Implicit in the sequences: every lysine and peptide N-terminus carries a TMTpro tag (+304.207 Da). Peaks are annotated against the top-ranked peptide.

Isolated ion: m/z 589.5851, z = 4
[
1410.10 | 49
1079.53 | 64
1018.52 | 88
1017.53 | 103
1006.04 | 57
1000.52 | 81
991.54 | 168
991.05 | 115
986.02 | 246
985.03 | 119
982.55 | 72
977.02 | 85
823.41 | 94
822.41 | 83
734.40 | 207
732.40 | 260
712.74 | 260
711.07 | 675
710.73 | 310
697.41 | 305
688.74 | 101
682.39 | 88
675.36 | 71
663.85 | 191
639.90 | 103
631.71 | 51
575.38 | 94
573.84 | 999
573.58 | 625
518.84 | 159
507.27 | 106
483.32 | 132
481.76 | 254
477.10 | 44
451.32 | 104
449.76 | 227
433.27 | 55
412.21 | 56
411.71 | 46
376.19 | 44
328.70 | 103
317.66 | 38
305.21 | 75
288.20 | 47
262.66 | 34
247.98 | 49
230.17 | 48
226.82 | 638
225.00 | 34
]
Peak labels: [(288.20, "y2"), (305.21, "intact tag"), (449.76, "y7-CH4SO 2+"), (481.76, "y7 2+"), (483.32, "b3 2+"), (518.84, "b4 2+"), (573.58, "precursor-CH4SO 4+"), (573.84, "precursor-CH4SO 4+ isotope"), (575.38, "b5 2+"), (639.90, "b6 2+"), (697.41, "b7 2+")]
Suggested sequence: LKDALEDLEREM[+15.9949]IR
ID confidence: probable, 90%
Elemental formula: C89[13C]14H177N23[15N]4O32S
Theoretical neutral mass: 2354.3125 Da
Error: -0.5 ppm
Matched intensity: 37%
Cleavages seen: 6 of 13
Protein's organism: Bdellovibrio bacteriovorus
Precursor neutral mass: 2354.311 Da
Residues the ladder does not order: L1-D3, L8-M12, I13-R14

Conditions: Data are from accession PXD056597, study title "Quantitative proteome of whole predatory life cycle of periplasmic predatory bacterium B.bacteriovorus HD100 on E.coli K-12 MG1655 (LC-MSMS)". Sample species: Bdellovibrio bacteriovorus HD100. Conditions of this sample: strain: HD100 and K-12 MG1655; material: cell pellet; genotype: wild type; medium: Ca/HEPES buffer. The sample was digested using trypsin. Spectrometer: Orbitrap Fusion Lumos.